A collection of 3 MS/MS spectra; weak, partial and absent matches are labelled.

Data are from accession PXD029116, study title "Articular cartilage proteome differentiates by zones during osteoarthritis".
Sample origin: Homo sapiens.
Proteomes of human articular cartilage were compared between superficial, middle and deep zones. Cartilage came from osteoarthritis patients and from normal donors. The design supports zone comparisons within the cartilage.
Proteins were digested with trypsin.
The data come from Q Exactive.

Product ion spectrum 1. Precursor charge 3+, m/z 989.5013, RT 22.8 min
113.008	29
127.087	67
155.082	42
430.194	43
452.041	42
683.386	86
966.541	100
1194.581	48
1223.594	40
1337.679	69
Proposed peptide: GPTGPIGPP(+15.99)GP(+15.99)AGQP(+15.99)GDKGEGGAP(+15.99)GLP(+15.99)GIAGPR (10%); or GPTGP(+15.99)IGPP(+15.99)GPAGQP(+15.99)GDKGEGGAP(+15.99)GLP(+15.99)GIAGPR (10%); or GPTGPIGP(+15.99)P(+15.99)GPAGQP(+15.99)GDKGEGGAP(+15.99)GLP(+15.99)GIAGPR (10%)
Localization is not certain.
Observed mass: 2965.482 Da
Annotated peaks under the best match: {"a2+": 127.087, "b2+": 155.082, "internal-DKGE": 430.194, "y7+": 683.386, "y10+": 966.541, "y15+": 1337.679}

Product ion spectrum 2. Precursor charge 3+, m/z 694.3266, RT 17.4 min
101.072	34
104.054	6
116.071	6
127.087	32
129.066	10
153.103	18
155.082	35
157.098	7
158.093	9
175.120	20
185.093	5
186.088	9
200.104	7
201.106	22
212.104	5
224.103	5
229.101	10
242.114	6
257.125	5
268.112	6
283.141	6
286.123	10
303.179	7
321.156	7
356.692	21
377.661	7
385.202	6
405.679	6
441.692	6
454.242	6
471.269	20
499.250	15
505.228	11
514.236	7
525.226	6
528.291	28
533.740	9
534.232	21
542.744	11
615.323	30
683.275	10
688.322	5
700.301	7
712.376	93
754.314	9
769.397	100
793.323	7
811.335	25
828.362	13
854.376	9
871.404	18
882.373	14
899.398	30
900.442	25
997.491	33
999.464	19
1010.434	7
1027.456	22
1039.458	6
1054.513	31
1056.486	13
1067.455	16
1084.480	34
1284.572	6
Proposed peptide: (+57.02)-QGDRGEAGAQGPMGPSGPAGAR (45%); or QGD(+57.02)RGEAGAQGPMGPSGPAGAR (15%); or QGDRGE(+57.02)AGAQGPMGPSGPAGAR (10%)
Localization is not certain.
Observed mass: 2079.958 Da
Annotated peaks under the best match: {"immonium Q": 101.072, "immonium M": 104.054, "internal-GP-CO": 127.087, "internal-AG": 129.066, "internal-GP": 155.082, "internal-PS-CO": 157.098, "a1+": 158.093, "y1+": 175.120, "internal-PS": 185.093, "b1+": 186.088, "internal-AQ": 200.104, "internal-PM-CO": 201.106, "internal-GPS-H2O": 224.103, "internal-PM": 229.101, "internal-GPS": 242.114, "internal-GAQ": 257.125, "internal-QGP": 283.141, "internal-GPM": 286.123, "y3+": 303.179, "y8++": 356.692, "b7-NH3++": 377.661, "y9++": 385.202, "b8-H2O++": 405.679, "b9-NH3++": 441.692, "y5-NH3+": 454.242, "y5+": 471.269, "y11++": 499.250, "b10-H2O++": 505.228, "b4+": 514.236, "y6+": 528.291, "b11-H2O++": 533.740, "b11-NH3++": 534.232, "b11++": 542.744, "y7+": 615.323, "b6-NH3+": 683.275, "prec-H2O+++": 688.322, "b6+": 700.301, "y8+": 712.376, "b7-NH3+": 754.314, "y9+": 769.397, "b8-NH3+": 811.335, "b8+": 828.362, "b18++": 854.376, "a9+": 871.404, "b9-NH3+": 882.373, "b9+": 899.398, "y10+": 900.442, "y11+": 997.491, "a10+": 999.464, "b10-NH3+": 1010.434, "b10+": 1027.456, "y12+": 1054.513, "a11+": 1056.486, "b11-NH3+": 1067.455, "b11+": 1084.480}

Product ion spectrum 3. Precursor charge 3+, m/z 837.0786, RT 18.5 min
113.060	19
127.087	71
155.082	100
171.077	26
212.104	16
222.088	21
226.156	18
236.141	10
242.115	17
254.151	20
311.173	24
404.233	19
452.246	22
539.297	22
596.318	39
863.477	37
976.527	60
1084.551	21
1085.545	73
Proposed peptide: GPVGP(+15.99)SGP(+15.99)P(+15.99)GKDGTSGHP(+15.99)GPIGPP(+15.99)GPR (35%)
Observed mass: 2508.214 Da
Annotated peaks: {"a2+": 127.087, "b2+": 155.082, "internal-GP(+15.99)": 171.077, "a3+": 226.156, "b3-H2O+": 236.141, "b3+": 254.151, "b4+": 311.173, "y5+": 539.297, "y6+": 596.318, "y9+": 863.477, "y10+": 976.527}